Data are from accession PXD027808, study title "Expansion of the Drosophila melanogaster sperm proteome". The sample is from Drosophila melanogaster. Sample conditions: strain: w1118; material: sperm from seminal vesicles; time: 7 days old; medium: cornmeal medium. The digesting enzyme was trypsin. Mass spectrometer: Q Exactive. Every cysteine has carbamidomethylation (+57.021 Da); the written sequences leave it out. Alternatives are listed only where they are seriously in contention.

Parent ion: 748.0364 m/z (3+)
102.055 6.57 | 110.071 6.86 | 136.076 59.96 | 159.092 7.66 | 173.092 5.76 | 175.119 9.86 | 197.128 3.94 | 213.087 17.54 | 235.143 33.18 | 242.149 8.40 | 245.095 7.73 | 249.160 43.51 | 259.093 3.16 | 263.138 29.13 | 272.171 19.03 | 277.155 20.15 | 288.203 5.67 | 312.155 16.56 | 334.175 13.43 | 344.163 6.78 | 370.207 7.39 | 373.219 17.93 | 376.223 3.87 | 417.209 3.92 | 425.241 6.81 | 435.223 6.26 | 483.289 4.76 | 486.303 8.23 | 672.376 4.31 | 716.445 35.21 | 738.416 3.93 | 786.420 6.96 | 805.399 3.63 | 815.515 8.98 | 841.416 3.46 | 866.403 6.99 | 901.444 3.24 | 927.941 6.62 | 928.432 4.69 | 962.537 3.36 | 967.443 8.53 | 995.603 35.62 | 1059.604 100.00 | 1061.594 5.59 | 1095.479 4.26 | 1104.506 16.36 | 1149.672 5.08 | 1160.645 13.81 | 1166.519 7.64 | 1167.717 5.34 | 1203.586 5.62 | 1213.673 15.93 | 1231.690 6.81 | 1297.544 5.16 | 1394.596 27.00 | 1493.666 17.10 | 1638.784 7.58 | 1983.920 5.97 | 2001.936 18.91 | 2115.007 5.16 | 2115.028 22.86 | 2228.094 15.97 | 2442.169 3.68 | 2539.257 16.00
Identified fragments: 235.143 -> y4-NH3(2+), 272.171 -> y2, 373.219 -> y3, 175.119 -> y1, 242.149 -> b2, 486.303 -> y4, 159.092 -> imm W, 370.207 -> b3, 786.420 -> y6, 927.941 -> y16-H2O(2+), 102.055 -> imm E, 1983.920 -> y17-NH3, 483.289 -> b4, 928.432 -> y16-NH3(2+), 672.376 -> y5, 901.444 -> y7
Sequence: LQQLLEEEAEGTDNWLTPR
P(correct): 99%
PTMs: none
Precursor mass error: -1.8 ppm
Backbone bonds with an ion: 10 of 18
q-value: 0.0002
Neutral mass: 2241.087 Da